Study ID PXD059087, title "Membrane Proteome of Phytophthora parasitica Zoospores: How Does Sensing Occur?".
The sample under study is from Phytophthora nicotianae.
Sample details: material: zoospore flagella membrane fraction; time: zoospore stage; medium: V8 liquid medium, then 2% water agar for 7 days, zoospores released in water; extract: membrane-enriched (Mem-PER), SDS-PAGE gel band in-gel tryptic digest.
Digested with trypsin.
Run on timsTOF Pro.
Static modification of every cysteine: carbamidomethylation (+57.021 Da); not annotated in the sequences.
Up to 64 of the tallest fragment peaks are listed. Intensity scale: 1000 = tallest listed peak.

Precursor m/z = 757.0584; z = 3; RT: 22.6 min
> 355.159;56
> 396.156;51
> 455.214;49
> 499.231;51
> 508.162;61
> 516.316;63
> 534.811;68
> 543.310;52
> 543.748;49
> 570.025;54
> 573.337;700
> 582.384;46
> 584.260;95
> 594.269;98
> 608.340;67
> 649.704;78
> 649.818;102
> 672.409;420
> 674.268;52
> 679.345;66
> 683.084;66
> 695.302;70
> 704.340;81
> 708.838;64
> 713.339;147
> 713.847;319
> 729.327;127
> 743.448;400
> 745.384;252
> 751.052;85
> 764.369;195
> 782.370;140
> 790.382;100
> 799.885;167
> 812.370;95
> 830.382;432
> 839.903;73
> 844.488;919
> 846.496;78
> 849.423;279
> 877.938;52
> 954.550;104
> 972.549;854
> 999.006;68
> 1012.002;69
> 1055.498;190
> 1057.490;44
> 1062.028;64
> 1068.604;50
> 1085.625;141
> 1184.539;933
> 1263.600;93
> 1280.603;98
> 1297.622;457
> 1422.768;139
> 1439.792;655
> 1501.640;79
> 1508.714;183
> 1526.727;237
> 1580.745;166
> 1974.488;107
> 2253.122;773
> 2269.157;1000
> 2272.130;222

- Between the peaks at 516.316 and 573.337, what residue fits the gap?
  Observed difference: 57.021. Matching residue: glycine (G). Residue mass: 57.021.

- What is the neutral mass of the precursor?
  It is 2268.153 Da, since (m/z − 1.00728) × 3 gives that value.

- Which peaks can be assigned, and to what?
  516.316	y5
573.337	y6
672.409	y7
743.448	y8
844.488	y9
972.549	y10
1085.625	y11
543.310	y11++
1439.792	y14
1012.002	y21++
729.327	b8
830.382	b9
1055.498	b11
1184.539	b12
1297.622	b13
713.339	b14++
1526.727	b15
1062.028	b22++
954.550	y10-H2O
1068.604	y11-NH3
534.811	y11-NH3++
1422.768	y14-NH3
877.938	y18-NH3++
812.370	b9-H2O
455.214	b10-H2O++
584.260	b12-NH3++
1280.603	b13-NH3
704.340	b14-H2O++
1508.714	b15-H2O
1580.745	b16-NH3
790.382	b16-H2O++
839.903	b17-H2O++
751.052	precursor-H2O+++
2269.157	precursor
355.159	int(PQE)

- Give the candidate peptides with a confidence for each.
  VFHGGSGSTPQEIQTAVGNGVVK (confident, 99%)

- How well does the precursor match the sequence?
  Against the calculated m/z of 757.0572, the error is +1.5 ppm.

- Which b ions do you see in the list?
  b8, b9, b11, b12, b13, b14, b15 and b22.

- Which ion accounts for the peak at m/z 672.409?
  m/z: 672.409 | Ion: y7 | Description: the last 7 residues (VGNGVVK), charge 1+

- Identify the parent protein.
  fructose-bisphosphate aldolase (AM588_10005786, A0A0W8DBU9), residues 262 to 284 (other genes whose proteins hold it: 2).